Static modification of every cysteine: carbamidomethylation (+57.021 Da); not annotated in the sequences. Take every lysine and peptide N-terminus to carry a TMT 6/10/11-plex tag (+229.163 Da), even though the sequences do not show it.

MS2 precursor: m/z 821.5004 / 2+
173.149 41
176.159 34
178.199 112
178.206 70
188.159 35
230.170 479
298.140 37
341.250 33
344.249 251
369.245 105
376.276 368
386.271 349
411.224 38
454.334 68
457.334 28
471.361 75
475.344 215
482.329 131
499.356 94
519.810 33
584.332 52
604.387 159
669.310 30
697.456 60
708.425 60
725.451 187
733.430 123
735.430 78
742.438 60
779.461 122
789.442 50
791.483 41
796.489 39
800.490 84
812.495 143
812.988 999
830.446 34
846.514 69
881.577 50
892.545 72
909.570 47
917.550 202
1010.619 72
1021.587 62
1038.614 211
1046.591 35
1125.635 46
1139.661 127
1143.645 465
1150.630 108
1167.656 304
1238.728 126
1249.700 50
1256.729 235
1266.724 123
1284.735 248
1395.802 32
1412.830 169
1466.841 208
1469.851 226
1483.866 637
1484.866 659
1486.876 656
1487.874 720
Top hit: RLPEAIEEVK [99%]
Modified residues: only the fixed ones; Chemical formula: C68[13C]8H130N16[15N]2O21; Calculated mass: 1640.9867 Da; Mass error: -0.3 ppm; From protein: Glyoxylate reductase/hydroxypyruvate reductase (Grhpr, Q91Z53); Protein positions: 125-134; Order not fixed by the main ion series: none
Assigned peaks: intact tag (230.170), int. PEA (298.140), y1 (376.276), b1 (386.271), int. LPEA (411.224), y2-H2O (457.334), a2 (471.361), y2 (475.344), b2-NH3 (482.329), b2 (499.356), b7^2 (519.810), b8^2 (584.332), y3 (604.387), int. PEAIEE (669.310), a4 (697.456), b4-NH3 (708.425), b4 (725.451), y4 (733.430), b5-NH3 (779.461), b5 (796.489), precursor-H2O^2 (812.495), precursor-NH3^2 (812.988), y5 (846.514), a6 (881.577), b6-NH3 (892.545), b6 (909.570), y6 (917.550), a7 (1010.619), b7-NH3 (1021.587), b7 (1038.614), y7 (1046.591), y8-H2O (1125.635), a8 (1139.661), y8 (1143.645), b8-NH3 (1150.630), b8 (1167.656), y9-H2O (1238.728), b9-NH3 (1249.700), y9 (1256.729), b9 (1266.724)

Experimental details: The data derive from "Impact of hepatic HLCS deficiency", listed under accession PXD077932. The biological material was derived from Mus musculus. Cleavage enzyme: trypsin. The mass spectrometer used was Orbitrap Fusion Lumos, with HCD as the fragmentation method.